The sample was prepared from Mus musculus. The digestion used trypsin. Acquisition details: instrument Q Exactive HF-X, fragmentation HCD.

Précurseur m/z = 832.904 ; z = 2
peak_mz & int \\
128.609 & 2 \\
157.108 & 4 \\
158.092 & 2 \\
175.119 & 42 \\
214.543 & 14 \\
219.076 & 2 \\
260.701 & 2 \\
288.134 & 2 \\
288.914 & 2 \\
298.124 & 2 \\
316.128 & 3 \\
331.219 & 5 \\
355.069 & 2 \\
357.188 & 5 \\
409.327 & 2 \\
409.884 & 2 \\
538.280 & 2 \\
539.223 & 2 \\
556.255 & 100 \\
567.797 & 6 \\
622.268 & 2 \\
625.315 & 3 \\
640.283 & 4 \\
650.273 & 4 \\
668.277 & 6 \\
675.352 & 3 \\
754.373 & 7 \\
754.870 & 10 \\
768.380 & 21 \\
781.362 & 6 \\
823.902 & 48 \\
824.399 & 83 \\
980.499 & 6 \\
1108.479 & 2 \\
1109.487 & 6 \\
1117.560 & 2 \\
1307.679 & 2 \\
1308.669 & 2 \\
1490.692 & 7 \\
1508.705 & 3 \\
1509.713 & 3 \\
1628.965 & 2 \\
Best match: EWSQHINGASHSRR
Posterior probability: 0.99
Alternative assignments: -
Modifications: none; Calculated monoisotopic mass: 1663.7927 Da; Share of listed intensity explained: 59%; Taxon: Mus musculus; Precursor neutral mass: 1663.793 Da
Fragment ions: y1-H2O at 157.108, y1-NH3 at 158.092, y1 at 175.119, a2 at 288.134, b2 at 316.128, y2 at 331.219, y4-NH3 at 538.280, y10^2 at 567.797, y5-NH3 at 625.315, a5 at 640.283, b5-H2O at 650.273, b5 at 668.277, y12^2 at 675.352, y13^2 at 768.380, b6 at 781.362, precursor-H2O^2 at 823.902, precursor-NH3^2 at 824.399, y9-NH3 at 980.499, y10-NH3 at 1117.560, b13 at 1490.692